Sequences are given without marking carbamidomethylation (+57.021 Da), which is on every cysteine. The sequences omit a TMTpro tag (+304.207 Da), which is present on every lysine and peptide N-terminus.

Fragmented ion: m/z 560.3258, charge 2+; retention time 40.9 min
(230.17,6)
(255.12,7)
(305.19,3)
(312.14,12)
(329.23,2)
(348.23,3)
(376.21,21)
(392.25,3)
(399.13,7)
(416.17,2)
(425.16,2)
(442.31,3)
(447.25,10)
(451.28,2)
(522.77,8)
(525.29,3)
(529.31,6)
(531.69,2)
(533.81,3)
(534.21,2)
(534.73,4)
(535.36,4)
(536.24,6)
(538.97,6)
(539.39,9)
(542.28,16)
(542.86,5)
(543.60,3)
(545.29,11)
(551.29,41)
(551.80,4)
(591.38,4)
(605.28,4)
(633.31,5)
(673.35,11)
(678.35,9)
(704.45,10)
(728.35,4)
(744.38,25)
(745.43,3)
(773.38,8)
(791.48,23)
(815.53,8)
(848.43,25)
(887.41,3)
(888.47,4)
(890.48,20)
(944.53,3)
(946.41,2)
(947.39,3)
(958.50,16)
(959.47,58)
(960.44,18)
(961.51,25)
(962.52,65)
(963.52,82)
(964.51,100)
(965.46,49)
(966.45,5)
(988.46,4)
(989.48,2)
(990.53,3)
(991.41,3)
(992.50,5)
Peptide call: AAGSSLGPR
Assignment confidence: secure, 99%
PTMs: only the fixed ones | Calculated monoisotopic mass: 1118.6369 Da | Explained intensity: 26% | Cleavages seen: 6 of 8 | Protein match: AAA+ ATPase domain-containing protein (KY5_5107c, A0A291QFB1) | Protein positions: 459-467 | Protein's organism: Streptomyces formicae | Stretches of unproven order: G3-S4, P8-R9
Marked peaks: 255.12 is y2-NH3, 312.14 is y3-NH3, 329.23 is y3, 348.23 is a1, 376.21 is b1, 442.31 is y4, 447.25 is b2, 529.31 is y5, 551.29 is precursor-H2O(2+), 591.38 is b4, 673.35 is y7, 678.35 is b5, 744.38 is y8, 745.43 is y8 isotope, 773.38 is b6-H2O, 791.48 is b6, 848.43 is b7

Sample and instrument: The analysed material came from Streptomyces formicae. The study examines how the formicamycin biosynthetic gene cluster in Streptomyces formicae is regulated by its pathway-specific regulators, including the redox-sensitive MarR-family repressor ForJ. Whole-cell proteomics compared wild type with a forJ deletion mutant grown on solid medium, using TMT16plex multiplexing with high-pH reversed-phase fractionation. Sample conditions: material: whole-cell biomass; medium: SFM agar; time: 5 days growth. The digest was prepared with trypsin. Spectra from Orbitrap Eclipse, fragmentation method CID. Fragments were measured at unit resolution, so match them within 0.5 m/z.